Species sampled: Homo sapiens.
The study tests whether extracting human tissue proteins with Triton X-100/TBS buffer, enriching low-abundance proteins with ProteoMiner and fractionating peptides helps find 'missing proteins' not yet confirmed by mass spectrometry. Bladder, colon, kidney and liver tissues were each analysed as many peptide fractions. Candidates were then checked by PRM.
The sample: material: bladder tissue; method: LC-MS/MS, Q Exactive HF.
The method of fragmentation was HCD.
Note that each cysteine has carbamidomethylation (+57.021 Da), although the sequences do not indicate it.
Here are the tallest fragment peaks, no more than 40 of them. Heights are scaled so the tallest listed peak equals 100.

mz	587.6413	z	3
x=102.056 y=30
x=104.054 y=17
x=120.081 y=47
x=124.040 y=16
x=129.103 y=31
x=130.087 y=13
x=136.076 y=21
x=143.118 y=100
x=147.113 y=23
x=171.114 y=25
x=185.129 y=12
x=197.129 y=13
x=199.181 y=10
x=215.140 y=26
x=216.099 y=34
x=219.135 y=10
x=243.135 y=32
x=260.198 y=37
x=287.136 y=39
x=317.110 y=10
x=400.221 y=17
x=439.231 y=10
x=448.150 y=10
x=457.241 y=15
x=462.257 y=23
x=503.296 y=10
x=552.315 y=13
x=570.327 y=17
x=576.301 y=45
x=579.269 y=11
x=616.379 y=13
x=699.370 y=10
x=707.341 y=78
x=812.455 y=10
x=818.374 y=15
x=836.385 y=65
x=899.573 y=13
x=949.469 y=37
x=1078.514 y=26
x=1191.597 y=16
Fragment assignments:
y1+ +K 147.113
y2+ +L 260.198
y4+ +SD 462.257
y5+ +N 576.301
y6+ +M 707.341
y7+ +E 836.385
y8+ +L 949.469
y9+ +E 1078.514
y10+ +L 1191.597
b2+ +GI 171.114
b5+ +SQA 457.241
b6+ +L 570.327
b8+ +LE 812.455
y1-H2O+ 129.103
y1-NH3+ 130.087
y7-H2O+ 818.374
b5-H2O+ 439.231
b6-H2O+ 552.315
a2+ 143.118
internal AL 185.129
internal LE-CO 215.140
internal SQ 216.099
internal LE 243.135
internal SQA 287.136
internal NSD 317.110
internal ISQA 400.221
internal MNSD 448.150
imm. E 102.056
imm. M 104.054
Peptide candidates:
- GISQALLELEMNSDLK 99%
Mods: none | Precursor mass error: -0.3 ppm | Bond coverage: 11 of 15 | Source protein: Small ribosomal subunit protein eS7 (RPS7, P62081) | Residues: 22-37 | Order taken from the database: G1-I2, S3-A5, S13-D14